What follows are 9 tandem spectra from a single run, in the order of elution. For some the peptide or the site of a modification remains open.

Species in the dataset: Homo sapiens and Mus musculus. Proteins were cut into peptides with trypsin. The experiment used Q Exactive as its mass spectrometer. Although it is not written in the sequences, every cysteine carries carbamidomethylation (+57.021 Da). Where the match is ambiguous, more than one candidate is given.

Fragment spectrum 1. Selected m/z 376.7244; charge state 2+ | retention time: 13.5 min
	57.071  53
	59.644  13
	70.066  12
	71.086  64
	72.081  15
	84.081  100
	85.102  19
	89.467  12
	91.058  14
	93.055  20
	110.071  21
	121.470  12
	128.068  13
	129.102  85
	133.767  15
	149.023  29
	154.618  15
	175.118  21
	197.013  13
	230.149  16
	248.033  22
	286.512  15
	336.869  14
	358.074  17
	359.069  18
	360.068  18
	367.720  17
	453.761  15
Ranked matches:
1. KPTPGPR, tentative, 60%
What each peak is:
- imm. K-17, 84.081
- y1, 175.118
- prec-18^2+, 367.720
- imm. P, 70.066

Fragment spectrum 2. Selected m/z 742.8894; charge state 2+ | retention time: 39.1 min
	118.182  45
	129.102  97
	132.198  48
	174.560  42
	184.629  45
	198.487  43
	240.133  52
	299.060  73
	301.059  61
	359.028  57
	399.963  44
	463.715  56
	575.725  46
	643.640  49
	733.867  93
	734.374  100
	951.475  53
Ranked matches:
1. KRQNSHPYLADR, tentative, 60%
What each peak is:
- y6, 734.374

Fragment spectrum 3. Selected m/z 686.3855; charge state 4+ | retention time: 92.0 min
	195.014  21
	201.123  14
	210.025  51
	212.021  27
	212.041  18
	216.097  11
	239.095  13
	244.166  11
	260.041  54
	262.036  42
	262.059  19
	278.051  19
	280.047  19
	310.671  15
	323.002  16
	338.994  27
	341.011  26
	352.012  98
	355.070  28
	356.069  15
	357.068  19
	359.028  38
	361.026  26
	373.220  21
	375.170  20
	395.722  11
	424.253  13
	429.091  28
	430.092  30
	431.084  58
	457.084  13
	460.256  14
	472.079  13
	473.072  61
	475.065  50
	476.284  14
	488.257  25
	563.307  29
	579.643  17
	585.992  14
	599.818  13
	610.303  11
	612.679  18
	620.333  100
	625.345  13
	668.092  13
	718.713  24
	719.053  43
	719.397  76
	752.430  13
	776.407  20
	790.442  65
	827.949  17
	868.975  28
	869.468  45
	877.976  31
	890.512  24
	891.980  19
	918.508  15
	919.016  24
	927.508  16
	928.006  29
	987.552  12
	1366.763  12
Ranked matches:
1. GGIM(ox)LPEKSQGKVLQATVVAVGSGSKGK, good, 90%
What each peak is:
- y7, 620.333
- y8, 719.397
- y9, 790.442
- b17-17^2+, 869.468
- b17^2+, 877.976
- b18^2+ iso1, 928.006
- y6, 563.307
- b17-18^2+, 868.975
- b5, 488.257
- b18-17^2+, 919.016
- b4, 375.170
- b18^2+, 927.508
- b18-18^2+, 918.508
- y7^2+, 310.671
- y5, 476.284
- a5, 460.256
- b5-64, 424.253
- y23^3+, 752.430
- y9^2+, 395.722

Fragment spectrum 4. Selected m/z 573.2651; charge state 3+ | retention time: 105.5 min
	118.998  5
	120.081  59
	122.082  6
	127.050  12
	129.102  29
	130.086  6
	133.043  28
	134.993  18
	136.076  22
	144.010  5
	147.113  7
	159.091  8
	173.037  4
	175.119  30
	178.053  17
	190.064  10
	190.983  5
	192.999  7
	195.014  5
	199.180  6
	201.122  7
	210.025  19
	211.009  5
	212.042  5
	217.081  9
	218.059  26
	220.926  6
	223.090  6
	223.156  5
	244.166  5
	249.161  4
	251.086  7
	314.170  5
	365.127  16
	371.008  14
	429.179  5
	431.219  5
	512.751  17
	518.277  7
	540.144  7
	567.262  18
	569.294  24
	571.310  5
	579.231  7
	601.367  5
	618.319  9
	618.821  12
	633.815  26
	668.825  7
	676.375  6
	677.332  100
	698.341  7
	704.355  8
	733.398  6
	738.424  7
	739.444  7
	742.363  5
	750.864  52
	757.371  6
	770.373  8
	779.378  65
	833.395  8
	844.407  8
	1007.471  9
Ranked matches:
1. CGFSELYSWQRER, firm, 99%
What each peak is:
- y10^2+, 677.332
- y12^2+, 779.378
- imm. F, 120.081
- y11^2+, 750.864
- y1, 175.119
- a1, 133.043
- b2, 218.059
- y9^2+, 633.815
- y8^2+, 569.294
- imm. Y, 136.076
- prec-18^3+, 567.262
- y7^2+, 512.751
- b3, 365.127
- a2, 190.064
- internal-SE, 217.081
- y7-17, 1007.471
- imm. W, 159.091
- y6-17, 844.407
- y12-18^2+, 770.373
- y5-17, 757.371
- y6^2+, 431.219

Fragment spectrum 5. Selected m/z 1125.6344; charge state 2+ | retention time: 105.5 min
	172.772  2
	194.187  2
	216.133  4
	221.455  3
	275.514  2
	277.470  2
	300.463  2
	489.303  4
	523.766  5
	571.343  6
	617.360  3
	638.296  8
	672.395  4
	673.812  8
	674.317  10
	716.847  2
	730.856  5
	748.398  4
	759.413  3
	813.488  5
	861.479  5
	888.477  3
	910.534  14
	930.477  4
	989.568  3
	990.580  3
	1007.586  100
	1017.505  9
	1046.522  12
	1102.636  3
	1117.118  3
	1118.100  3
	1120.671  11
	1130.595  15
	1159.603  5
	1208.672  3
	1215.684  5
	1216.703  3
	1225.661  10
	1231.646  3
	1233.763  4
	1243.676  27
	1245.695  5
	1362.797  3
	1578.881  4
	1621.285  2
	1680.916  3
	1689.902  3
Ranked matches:
1. LLSKETSEELLPPPVQTQIK, firm, 99%
What each peak is:
- y9, 1007.586
- b11, 1243.676
- b10, 1130.595
- y8, 910.534
- y10, 1120.671
- b11-18, 1225.661
- b9, 1017.505
- b5, 571.343
- a11, 1215.684
- y7, 813.488
- internal-SK, 216.133
- y14, 1578.881
- y11, 1233.763
- y4, 489.303
- b6, 672.395
- y12, 1362.797
- y9-18 iso1, 990.580
- b8, 888.477
- y5, 617.360
- b7, 759.413
- prec-17^2+, 1117.118
- y9-18, 989.568

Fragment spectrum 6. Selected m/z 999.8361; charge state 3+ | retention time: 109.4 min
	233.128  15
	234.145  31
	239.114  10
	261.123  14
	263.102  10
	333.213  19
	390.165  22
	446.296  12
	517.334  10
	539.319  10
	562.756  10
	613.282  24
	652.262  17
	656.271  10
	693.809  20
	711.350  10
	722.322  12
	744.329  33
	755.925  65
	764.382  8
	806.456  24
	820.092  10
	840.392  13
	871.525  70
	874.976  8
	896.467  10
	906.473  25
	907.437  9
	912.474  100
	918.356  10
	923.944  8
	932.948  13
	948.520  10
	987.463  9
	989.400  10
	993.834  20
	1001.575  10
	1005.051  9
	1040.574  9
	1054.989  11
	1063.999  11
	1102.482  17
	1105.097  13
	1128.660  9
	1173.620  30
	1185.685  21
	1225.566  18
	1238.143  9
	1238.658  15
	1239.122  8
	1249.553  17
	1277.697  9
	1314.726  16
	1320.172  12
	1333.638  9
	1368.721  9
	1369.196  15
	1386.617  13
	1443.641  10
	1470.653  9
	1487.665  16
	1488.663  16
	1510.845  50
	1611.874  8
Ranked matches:
1. FDPYEHEALFHTPVEGKEPGTVALVSK, firm, 99%
What each peak is:
- y25^3+, 912.474
- y9, 871.525
- y15^2+, 755.925
- y15, 1510.845
- b12^2+, 744.329
- y2, 234.145
- y22^2+, 1173.620
- y16^2+, 806.456
- internal-PYE, 390.165
- y12, 1185.685
- prec-18^3+, 993.834
- b11^2+, 693.809
- y3, 333.213
- b9, 1102.482
- b5, 652.262
- b10, 1249.553
- y13, 1314.726
- b12, 1487.665
- b12 iso1, 1488.663
- internal-PY-28, 233.128
- internal-PY, 261.123
- b11, 1386.617
- y21^2+, 1105.097
- y4, 446.296
- b18-18^2+, 1054.989
- b18^2+, 1063.999
- y5, 517.334
- internal-PYEHE, 656.271
- b8, 989.400
- y18^2+, 948.520
- b2, 263.102
- b7, 918.356
- internal-PGTVAL, 539.319
- internal-HT, 239.114
- y11, 1128.660
- y19^2+, 1005.051
- y20^2+, 1040.574
- y23^2+, 1238.143
- y17^2+, 874.976
- y16, 1611.874

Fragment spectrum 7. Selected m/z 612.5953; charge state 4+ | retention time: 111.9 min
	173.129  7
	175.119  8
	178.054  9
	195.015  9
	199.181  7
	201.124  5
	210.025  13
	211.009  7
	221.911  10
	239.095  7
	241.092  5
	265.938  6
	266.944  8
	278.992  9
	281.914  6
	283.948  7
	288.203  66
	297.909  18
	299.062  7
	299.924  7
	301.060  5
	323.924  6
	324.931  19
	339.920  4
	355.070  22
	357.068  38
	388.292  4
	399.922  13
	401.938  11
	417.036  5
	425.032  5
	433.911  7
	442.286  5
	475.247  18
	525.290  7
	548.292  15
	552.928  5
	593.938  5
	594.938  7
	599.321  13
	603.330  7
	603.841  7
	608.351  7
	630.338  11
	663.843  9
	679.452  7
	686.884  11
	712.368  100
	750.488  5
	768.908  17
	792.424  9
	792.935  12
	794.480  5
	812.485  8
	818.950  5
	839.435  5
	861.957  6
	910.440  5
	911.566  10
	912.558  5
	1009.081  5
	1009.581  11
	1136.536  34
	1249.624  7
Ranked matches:
1. LLKEIQSVLPENQVPRAEDLR, good, 90%
What each peak is:
- y12^2+, 712.368
- y2, 288.203
- y12^3+, 475.247
- y13^2+, 768.908
- y10^2+, 599.321
- y11^2+, 663.843
- y1, 175.119
- b7, 812.485
- a2, 199.181
- y15^2+, 861.957
- b7-18, 794.480
- y7-17, 839.435

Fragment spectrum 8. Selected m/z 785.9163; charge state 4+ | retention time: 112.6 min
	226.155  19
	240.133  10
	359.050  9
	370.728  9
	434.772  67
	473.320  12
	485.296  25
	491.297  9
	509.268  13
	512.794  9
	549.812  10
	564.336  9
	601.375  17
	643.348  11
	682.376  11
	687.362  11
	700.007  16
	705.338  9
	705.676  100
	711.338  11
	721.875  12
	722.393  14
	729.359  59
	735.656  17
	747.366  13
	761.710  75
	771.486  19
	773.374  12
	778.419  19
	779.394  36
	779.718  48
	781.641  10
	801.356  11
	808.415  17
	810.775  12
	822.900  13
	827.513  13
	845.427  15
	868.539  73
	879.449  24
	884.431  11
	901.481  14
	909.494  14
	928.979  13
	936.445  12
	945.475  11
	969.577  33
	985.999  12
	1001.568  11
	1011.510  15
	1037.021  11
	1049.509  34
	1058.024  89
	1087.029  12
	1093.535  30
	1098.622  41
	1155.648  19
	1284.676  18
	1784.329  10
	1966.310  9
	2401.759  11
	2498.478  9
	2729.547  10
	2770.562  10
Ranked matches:
1. SDPDPKAPANKAFTGFIVEADTPGIQIGRK, good, 90%
What each peak is:
- y8, 868.539
- y8^2+, 434.772
- y9, 969.577
- y9^2+, 485.296
- b17^2+, 879.449
- y22^3+, 778.419
- y7, 771.486
- y11, 1155.648
- y12, 1284.676
- y5, 601.375
- y17^2+, 901.481
- y26^3+, 909.494
- internal-PDPKA, 509.268
- b18^2+, 928.979
- b16^2+, 822.900
- y4, 473.320
- y23^3+, 810.775
- b7, 711.338
- internal-APA, 240.133

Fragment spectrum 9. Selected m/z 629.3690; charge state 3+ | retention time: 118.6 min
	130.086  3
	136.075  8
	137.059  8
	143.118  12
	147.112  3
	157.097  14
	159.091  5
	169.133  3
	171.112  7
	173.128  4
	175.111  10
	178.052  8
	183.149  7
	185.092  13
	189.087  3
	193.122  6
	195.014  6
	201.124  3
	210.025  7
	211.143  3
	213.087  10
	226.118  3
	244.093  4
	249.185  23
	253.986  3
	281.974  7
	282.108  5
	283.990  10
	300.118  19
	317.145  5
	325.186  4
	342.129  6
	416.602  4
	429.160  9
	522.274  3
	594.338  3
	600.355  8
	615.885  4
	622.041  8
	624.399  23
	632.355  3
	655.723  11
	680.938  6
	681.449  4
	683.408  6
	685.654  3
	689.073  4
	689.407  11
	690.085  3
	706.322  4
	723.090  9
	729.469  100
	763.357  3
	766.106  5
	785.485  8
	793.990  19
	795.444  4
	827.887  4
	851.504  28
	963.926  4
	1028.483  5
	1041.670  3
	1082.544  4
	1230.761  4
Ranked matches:
1. SPDEPLPVVRIPVALQR, good, 90%
What each peak is:
- y13^2+, 729.469
- y15^2+, 851.504
- y11^2+, 624.399
- y14^2+, 793.990
- b3, 300.118
- a2, 157.097
- b2, 185.092
- internal-VA-28, 143.118
- internal-PD, 213.087
- b4, 429.160
- y14-17^2+, 785.485
- y16^3+, 600.355
- internal-PL-28, 183.149
- internal-VA, 171.112
- y12^2+, 680.938
- internal-PDE, 342.129
- b3-18, 282.108
- y11-17^2+, 615.885
- y11-17, 1230.761
- internal-PL, 211.143